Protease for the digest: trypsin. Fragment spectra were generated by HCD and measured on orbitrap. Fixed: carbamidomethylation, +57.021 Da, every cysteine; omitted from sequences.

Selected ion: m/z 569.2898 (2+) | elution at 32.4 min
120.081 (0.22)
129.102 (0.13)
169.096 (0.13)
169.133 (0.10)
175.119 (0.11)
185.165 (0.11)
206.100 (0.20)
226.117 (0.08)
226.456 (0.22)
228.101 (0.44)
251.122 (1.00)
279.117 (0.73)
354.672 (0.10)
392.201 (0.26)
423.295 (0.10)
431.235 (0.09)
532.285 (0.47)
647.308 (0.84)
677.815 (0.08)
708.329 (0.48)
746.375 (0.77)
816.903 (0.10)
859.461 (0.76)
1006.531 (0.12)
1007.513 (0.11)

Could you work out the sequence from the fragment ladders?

The uncharged mass of the precursor at m/z 569.2898 (2+) is 1136.565 Da.

y series, read from the C-terminus, starting from water plus a proton (19.018):
y1 175.119: +156.101 = R
y ion 431.235: +256.116 = possibly Q + Q
y ion 532.285: +101.050 = T
y ion 647.308: +115.023 = D
y ion 746.375: +99.067 = V
y ion 859.461: +113.086 = L/I
y ion 1006.531: +147.070 = F
From the last y ion to the intact peptide (MH+): 131.04 = M

Start at 1.007 (a proton) and follow the b series from the N-terminus:
b2 279.117: +278.110 = a gap that could be D + Y, or F + M
b3 392.201: +113.084 = L/I

From these steps alone: MFLVDT[256.116 Da]R. L is written for L/I.

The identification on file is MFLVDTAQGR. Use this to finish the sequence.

The gap of 256.116 is AQG, calculated 256.117.
Whole peptide: calculated 1136.565 Da, measured 1136.565.

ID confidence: high
Annotation: imm. F (120.081), y1 (175.119), a2 (251.122), b2 (279.117), b3 (392.201), y4 (431.235), y5 (532.285), y6 (647.308), y7 (746.375), y8 (859.461), y9 (1006.531)